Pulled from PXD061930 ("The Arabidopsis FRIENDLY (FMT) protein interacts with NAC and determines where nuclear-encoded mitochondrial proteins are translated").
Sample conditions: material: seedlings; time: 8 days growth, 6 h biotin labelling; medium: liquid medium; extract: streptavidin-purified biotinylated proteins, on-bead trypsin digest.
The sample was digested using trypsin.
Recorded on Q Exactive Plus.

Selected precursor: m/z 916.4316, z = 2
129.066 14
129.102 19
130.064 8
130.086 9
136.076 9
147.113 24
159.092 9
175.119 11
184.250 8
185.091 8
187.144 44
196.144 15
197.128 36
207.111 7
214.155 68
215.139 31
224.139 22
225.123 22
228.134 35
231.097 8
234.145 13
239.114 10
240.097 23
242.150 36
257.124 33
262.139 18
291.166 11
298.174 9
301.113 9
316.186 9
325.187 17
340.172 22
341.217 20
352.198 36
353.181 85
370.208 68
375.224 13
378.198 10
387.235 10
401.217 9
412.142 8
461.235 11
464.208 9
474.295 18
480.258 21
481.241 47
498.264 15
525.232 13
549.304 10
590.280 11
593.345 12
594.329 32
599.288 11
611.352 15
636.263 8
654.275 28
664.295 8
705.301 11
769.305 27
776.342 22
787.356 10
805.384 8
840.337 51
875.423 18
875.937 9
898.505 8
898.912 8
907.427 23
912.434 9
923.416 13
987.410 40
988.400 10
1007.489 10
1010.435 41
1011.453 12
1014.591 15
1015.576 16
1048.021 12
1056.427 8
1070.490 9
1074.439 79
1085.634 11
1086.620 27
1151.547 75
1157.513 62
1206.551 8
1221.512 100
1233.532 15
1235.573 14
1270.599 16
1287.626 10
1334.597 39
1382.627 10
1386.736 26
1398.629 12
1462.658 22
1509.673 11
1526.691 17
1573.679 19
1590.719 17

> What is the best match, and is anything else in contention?
QIQQLFSFADEM(+15.99)SGSK (prob. 0.99)

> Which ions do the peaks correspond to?
129.102: y1-18 | 130.086: y1-17 | 147.113: y1 | 214.155: a2 | 224.139: b2-18 | 225.123: b2-17 | 234.145: y2 | 242.150: b2 | 257.124: int QQ | 291.166: y3 | 352.198: b3-18 | 353.181: b3-17 | 370.208: b3 | 378.198: y4 | 461.235: y5-64 | 480.258: b4-18 | 481.241: b4-17 | 498.264: b4 | 525.232: y5 | 590.280: y6-64 | 593.345: b5-18 | 594.329: b5-17 | 611.352: b5 | 636.263: y6-18 | 654.275: y6 | 705.301: y7-64 | 769.305: y7 | 776.342: y8-64 | 840.337: y8 | 907.427: precursor-18^2 | 923.416: y9-64 | 987.410: y9 | 1010.435: y10-64 | 1056.427: y10-18 | 1074.439: y10 | 1157.513: y11-64 | 1221.512: y11 | 1270.599: y12-64 | 1334.597: y12 | 1462.658: y13 | 1573.679: y14-17 | 1590.719: y14

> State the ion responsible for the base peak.
Assignment for m/z 1221.512: y11, i.e. the last 11 residues (FSFADEMSGSK), charge 1+.